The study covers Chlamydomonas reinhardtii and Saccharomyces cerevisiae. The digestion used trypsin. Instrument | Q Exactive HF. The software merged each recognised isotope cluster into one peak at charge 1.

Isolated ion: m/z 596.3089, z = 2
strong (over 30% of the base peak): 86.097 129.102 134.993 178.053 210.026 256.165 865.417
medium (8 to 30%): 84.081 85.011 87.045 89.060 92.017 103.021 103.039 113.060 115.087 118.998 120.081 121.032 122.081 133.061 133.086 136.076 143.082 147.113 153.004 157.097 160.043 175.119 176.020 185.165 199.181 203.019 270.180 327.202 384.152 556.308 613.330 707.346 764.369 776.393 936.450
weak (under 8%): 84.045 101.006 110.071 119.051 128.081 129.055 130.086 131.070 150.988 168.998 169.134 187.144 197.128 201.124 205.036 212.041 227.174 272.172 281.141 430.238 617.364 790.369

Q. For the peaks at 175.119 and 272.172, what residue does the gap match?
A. The spacing of 97.053 matches proline (P), whose residue mass is 97.053.

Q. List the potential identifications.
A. (carb)-VIATGYNGTPR
P(correct): 85%

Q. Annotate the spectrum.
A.
175.119: y1+ +R
272.172: y2+ +P
430.238: y4+ +GT
707.346: y6+ +YN
764.369: y7+ +G
865.417: y8+ +T
936.450: y9+ +A
143.082: b1+ +(carb)-V
256.165: b2+ +I
327.202: b3+ +A
115.087: a1+
86.097: imm. L/I
136.076: imm. Y

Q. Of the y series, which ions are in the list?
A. y1, y2, y4, y6, y7, y8 and y9.

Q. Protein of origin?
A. Deoxycytidylate deaminase (DCD1, P06773, Saccharomyces cerevisiae), residues 195 to 205.

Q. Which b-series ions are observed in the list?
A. b1, b2 and b3.

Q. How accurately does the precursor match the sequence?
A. From the calculated m/z, 596.3095, an error of -1.0 ppm follows.